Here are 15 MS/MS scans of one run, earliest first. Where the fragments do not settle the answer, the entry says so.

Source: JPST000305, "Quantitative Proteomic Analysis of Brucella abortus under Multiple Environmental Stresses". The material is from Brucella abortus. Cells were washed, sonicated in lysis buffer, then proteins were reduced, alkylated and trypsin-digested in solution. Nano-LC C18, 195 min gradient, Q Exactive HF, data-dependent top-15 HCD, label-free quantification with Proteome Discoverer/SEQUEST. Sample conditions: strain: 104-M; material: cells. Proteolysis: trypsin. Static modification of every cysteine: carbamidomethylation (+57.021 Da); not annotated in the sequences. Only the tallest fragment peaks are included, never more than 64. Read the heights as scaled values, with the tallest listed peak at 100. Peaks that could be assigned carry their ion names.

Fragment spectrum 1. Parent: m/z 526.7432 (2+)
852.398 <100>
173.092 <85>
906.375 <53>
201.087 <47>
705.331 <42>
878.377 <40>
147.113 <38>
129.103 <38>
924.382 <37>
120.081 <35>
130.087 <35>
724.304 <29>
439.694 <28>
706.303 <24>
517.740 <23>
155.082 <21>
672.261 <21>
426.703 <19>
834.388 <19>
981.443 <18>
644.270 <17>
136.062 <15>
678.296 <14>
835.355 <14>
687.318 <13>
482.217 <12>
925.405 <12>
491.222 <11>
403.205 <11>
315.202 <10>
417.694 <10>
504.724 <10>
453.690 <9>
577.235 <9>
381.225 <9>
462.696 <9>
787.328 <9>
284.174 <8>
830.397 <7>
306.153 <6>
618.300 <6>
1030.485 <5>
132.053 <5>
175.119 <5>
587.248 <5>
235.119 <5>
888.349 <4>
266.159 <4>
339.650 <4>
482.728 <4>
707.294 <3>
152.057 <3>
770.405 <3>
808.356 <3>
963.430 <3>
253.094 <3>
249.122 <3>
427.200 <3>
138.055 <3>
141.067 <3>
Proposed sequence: not identified
Observed mass: 1051.472 Da

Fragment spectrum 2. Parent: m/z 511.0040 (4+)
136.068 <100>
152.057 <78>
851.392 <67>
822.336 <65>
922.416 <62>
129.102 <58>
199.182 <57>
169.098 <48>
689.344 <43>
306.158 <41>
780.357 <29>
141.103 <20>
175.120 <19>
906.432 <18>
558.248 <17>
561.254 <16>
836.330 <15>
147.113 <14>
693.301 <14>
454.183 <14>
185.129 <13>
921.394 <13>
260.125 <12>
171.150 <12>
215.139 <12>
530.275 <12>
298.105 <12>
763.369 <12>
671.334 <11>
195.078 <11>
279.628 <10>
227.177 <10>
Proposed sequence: no reliable match
Observed mass: 2039.987 Da

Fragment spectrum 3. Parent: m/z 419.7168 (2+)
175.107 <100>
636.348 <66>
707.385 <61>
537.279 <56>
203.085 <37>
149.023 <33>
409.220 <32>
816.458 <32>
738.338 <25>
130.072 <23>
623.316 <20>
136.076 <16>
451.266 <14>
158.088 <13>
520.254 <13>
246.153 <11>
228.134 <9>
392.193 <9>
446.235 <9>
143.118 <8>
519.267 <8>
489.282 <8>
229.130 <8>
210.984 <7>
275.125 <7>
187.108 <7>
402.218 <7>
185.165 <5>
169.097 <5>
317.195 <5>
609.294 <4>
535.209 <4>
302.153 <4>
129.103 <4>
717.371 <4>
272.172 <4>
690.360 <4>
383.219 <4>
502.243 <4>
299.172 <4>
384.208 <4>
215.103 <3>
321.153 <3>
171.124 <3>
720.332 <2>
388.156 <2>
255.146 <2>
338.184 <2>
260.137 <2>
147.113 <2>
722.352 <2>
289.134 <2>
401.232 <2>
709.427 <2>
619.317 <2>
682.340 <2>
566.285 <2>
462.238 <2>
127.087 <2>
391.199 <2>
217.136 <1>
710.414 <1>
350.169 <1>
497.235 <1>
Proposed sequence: unassigned
Observed mass: 837.419 Da

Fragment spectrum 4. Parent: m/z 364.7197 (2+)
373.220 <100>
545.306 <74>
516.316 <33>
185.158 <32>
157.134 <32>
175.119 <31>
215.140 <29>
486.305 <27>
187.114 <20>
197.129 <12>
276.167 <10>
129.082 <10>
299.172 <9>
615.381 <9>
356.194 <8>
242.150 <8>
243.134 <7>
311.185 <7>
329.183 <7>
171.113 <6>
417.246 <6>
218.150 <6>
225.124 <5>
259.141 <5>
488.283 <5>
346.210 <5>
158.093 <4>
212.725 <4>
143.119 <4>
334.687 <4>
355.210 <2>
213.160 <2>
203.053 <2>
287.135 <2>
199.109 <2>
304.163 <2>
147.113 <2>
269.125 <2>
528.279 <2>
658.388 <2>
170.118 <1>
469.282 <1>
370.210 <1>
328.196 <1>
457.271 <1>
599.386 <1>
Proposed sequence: none found
Observed mass: 727.425 Da

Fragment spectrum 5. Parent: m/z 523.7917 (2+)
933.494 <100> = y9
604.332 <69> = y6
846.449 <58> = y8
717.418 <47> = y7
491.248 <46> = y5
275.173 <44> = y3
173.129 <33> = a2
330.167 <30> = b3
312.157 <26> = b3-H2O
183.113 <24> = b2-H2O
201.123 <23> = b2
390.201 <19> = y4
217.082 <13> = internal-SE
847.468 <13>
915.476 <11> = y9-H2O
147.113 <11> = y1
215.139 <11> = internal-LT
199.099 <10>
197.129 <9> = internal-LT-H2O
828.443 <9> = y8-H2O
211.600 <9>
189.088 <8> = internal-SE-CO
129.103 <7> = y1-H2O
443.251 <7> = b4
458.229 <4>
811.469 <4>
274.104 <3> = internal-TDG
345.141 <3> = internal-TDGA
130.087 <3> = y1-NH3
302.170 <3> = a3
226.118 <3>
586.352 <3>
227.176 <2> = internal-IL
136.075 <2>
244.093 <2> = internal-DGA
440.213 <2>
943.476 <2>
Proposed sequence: ISEILTDGAK (confidence 90%)
Theoretical neutral mass: 1045.5655 Da
Explained intensity: 92%
Observed mass: 1045.569 Da

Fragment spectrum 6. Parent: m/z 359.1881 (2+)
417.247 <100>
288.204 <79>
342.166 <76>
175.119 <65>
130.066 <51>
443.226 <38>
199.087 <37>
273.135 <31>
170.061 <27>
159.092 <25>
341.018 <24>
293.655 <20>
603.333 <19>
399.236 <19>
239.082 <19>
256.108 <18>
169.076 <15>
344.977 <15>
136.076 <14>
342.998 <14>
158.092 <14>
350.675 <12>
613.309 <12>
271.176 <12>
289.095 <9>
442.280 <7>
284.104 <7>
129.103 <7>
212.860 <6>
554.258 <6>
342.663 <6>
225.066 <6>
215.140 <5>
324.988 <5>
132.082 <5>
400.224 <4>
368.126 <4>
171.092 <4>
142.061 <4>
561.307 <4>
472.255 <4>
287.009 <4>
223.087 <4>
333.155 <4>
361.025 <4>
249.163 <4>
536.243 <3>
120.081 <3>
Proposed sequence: unknown
Observed mass: 716.362 Da

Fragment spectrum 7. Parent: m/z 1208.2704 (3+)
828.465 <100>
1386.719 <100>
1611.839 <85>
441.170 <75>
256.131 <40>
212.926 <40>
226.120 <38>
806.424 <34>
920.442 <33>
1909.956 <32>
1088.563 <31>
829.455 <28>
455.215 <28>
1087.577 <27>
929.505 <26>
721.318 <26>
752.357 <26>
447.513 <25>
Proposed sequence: not identified
Observed mass: 3621.789 Da

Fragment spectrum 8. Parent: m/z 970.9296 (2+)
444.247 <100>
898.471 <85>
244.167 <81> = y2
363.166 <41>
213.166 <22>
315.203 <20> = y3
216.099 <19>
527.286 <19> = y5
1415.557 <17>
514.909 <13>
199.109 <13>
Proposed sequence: YGPDFSHFDYANPDAPK (confidence 60%); else none of these (confidence 40%)
Observed mass: 1939.845 Da

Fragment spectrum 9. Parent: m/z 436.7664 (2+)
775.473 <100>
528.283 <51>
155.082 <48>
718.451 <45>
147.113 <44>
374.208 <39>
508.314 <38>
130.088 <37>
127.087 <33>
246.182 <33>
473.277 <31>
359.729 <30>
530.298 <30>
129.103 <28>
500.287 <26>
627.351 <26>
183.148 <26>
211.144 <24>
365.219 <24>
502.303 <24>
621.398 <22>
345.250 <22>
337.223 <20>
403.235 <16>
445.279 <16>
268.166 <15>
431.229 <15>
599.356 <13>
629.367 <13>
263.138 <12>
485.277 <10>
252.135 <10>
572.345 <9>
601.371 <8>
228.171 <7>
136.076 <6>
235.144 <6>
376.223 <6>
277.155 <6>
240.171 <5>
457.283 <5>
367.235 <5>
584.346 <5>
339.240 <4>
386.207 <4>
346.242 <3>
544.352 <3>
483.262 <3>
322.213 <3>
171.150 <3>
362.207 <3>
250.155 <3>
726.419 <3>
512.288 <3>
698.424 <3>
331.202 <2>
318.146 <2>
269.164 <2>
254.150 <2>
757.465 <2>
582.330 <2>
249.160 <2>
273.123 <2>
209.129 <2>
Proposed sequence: not identified
Observed mass: 871.518 Da

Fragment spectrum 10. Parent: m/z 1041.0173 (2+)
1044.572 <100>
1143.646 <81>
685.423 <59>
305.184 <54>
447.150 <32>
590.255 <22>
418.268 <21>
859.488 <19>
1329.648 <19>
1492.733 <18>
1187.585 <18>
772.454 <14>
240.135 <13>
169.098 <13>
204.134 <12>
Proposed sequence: not identified
Observed mass: 2080.020 Da

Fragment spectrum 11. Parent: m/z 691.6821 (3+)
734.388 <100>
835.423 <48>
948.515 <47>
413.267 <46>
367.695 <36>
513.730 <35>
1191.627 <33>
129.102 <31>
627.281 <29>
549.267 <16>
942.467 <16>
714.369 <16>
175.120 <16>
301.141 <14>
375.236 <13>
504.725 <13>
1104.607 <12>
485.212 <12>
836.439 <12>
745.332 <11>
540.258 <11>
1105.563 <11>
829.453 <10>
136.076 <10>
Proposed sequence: no reliable match
Observed mass: 2072.024 Da

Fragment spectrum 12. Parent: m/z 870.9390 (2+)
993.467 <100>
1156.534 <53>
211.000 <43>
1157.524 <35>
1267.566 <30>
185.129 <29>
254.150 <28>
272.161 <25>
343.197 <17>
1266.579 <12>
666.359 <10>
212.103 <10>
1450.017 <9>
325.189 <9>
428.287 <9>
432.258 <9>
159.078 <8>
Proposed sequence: no confident match
Observed mass: 1739.863 Da

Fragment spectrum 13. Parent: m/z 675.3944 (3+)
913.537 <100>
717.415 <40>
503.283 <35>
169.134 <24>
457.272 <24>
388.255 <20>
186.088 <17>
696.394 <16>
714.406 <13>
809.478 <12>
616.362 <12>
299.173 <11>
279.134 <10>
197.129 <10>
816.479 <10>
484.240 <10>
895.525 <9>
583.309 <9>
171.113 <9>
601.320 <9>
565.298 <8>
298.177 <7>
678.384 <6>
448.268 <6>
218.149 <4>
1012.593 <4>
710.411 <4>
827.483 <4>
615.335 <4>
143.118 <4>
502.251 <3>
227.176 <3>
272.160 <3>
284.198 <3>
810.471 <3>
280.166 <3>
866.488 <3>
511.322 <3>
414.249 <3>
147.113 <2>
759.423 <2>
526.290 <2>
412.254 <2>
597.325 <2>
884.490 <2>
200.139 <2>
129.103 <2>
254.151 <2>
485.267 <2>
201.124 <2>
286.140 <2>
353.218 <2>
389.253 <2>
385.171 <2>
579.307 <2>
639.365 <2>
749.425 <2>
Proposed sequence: unidentified
Observed mass: 2023.161 Da

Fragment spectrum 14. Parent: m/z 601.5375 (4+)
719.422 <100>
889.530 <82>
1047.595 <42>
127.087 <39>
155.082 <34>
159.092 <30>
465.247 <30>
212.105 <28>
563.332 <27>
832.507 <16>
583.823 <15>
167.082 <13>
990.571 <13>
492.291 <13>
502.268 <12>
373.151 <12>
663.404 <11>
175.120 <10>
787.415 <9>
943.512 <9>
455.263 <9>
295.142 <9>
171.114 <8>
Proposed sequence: no confident match
Observed mass: 2402.121 Da

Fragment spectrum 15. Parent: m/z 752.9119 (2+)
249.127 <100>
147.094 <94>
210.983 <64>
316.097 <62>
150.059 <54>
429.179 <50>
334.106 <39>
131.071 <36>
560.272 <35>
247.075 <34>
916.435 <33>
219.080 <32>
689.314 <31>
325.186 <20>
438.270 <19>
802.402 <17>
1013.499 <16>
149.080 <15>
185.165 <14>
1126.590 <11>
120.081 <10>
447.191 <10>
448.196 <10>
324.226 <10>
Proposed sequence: none found
Observed mass: 1503.809 Da